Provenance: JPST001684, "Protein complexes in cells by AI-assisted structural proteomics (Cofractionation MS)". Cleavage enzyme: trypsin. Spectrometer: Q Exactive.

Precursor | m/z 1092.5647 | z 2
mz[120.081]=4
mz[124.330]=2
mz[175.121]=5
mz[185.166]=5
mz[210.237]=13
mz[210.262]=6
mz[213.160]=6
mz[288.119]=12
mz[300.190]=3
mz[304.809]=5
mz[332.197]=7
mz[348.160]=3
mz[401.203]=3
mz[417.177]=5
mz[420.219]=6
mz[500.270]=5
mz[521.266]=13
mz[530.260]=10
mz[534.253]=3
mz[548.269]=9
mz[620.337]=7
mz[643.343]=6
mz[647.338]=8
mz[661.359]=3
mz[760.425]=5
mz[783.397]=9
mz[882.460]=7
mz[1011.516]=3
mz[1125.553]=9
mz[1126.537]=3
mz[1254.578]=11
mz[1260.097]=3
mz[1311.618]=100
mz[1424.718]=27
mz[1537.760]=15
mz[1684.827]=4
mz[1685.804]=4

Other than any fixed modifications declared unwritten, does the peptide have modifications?
No reportable modification.

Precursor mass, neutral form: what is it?
With 1.00728 as the proton mass, (m/z − 1.00728) × 2 = 2183.115 Da.

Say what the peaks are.
* 120.081 = immonium F
* 175.121 = y1
* 185.166 = a2
* 213.160 = b2
* 288.119 = internal-SEA
* 300.190 = b3
* 332.197 = internal-AFL
* 420.219 = y4
* 500.270 = b5
* 521.266 = y5
* 620.337 = y6
* 647.338 = b6
* 760.425 = b7
* 783.397 = y7
* 882.460 = y8
* 1011.516 = y9
* 1125.553 = y10
* 1254.578 = y11
* 1311.618 = y12
* 1424.718 = y13
* 1537.760 = y14
* 1684.827 = y15

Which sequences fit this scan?
1) IVSEAFLIGENEVYVTGTSR (prob. 99%)

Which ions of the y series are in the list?
y1, y4, y5, y6, y7, y8, y9, y10, y11, y12, y13, y14 and y15.